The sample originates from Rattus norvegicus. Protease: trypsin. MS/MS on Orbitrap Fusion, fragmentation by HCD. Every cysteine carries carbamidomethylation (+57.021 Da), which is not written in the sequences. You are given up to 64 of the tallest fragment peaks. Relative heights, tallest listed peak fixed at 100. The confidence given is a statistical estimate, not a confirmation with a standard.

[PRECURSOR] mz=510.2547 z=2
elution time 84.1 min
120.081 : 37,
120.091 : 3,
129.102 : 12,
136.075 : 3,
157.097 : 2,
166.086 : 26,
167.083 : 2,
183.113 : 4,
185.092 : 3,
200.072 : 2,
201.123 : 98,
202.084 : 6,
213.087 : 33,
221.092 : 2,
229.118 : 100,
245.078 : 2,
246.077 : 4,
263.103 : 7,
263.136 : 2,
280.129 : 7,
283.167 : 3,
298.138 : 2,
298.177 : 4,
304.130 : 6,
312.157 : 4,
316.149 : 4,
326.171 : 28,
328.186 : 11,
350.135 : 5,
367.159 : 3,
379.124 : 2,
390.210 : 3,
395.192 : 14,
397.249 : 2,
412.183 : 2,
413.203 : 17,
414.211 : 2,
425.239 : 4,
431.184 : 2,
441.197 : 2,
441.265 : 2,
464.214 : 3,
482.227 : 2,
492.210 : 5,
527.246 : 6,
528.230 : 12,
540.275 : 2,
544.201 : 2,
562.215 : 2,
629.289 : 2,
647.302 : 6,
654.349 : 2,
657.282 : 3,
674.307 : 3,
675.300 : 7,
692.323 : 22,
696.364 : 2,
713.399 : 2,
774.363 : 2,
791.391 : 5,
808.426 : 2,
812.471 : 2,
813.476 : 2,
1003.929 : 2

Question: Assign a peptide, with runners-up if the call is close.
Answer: DLVPDLSNF
Confidence in the match: firm

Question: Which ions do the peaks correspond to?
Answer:
| m/z | ion |
|---|---|
| 166.086 | y1 |
| 280.129 | y2 |
| 367.159 | y3 |
| 692.323 | y6 |
| 791.391 | y7 |
| 229.118 | b2 |
| 328.186 | b3 |
| 425.239 | b4 |
| 263.103 | y2-NH3 |
| 350.135 | y3-NH3 |
| 674.307 | y6-H2O |
| 675.300 | y6-NH3 |
| 774.363 | y7-NH3 |
| 201.123 | a2 |
| 185.092 | PD-CO internal |
| 202.084 | SN internal |
| 213.087 | PD internal |
| 298.138 | DLS-H2O internal |
| 312.157 | VPD internal |
| 316.149 | DLS internal |
| 326.171 | PDL internal |
| 413.203 | PDLS internal |
| 527.246 | PDLSN internal |
| 120.081 | immonium F |

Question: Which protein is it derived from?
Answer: Succinate dehydrogenase [ubiquinone] iron-sulfur subunit, mitochondrial (Sdhb, P21913), residues 140 to 148; it is shared, with other genes numbering 1.

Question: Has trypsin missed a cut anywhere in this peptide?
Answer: Missed sites: 0.